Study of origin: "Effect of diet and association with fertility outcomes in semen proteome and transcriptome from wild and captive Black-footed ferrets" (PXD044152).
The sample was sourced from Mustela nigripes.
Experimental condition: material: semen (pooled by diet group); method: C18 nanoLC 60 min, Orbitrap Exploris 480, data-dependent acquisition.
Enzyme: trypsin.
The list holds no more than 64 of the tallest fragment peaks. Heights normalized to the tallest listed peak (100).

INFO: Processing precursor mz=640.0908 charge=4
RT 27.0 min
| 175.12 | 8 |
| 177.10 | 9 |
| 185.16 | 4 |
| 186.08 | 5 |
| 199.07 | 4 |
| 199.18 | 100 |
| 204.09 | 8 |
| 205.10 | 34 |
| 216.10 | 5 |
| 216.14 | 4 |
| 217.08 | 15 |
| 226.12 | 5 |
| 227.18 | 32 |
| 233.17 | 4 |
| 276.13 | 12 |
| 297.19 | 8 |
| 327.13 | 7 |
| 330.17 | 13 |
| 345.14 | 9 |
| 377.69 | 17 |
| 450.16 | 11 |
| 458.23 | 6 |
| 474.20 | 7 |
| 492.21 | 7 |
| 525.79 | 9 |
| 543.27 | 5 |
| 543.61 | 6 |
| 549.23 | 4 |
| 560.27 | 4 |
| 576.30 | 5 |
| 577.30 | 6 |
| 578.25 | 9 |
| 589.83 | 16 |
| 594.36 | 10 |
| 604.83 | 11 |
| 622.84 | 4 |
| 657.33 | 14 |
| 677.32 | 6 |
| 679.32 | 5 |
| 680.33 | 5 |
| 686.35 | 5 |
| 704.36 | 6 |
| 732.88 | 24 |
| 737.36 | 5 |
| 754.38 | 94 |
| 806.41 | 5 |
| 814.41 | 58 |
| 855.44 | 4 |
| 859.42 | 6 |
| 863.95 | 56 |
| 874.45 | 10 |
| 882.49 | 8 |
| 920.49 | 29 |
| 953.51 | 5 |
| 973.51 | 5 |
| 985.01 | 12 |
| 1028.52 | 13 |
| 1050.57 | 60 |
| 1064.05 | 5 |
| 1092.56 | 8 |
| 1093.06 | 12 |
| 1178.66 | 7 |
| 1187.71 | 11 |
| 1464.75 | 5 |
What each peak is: 175.12 = y1 +R, 560.27 = y4 +QQE, 657.33 = y5 +P, 754.38 = y6 +P, 377.69 = y6^2+, 882.49 = y7 +K, 953.51 = y8 +A, 1050.57 = y9 +P, 525.79 = y9^2+, 1178.66 = y10 +K, 589.83 = y10^2+, 704.36 = y12^2+ +ND, 1464.75 = y13 +G, 732.88 = y13^2+, 814.41 = y14^2+ +Y, 543.27 = y14^3+, 863.95 = y15^2+ +V, 576.30 = y15^3+, 920.49 = y16^2+ +I, 985.01 = y17^2+ +E, 1028.52 = y18^2+ +S, 1064.05 = y19^2+ +A, 1092.56 = y20^2+ +G, 227.18 = b2 +LI, 737.36 = y6-17, 855.44 = y15-17^2+, 199.18 = a2, 177.10 = FG-28 internal, 199.07 = SE-18 internal, 205.10 = FG internal, 216.10 = GAS internal, 217.08 = SE internal, 226.12 = PQ internal, 276.13 = FGA internal, 297.19 = KPA internal, 330.17 = SEI internal, 450.16 = YGND internal, 543.61 = y14^3+ isotope, 1093.06 = y20^2+ isotope
Likeliest peptide: LIFGASEIVYGNDKPAKPPQQER
Probability correct: 99%
Elemental formula: C115H181N31O35
Mass error: +0.2 ppm
Matched intensity: 82%
Bonds covered: 18 of 22
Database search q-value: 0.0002
Precursor neutral mass: 2556.334 Da
Residues the ladder does not order: N12-D13, Q20-E22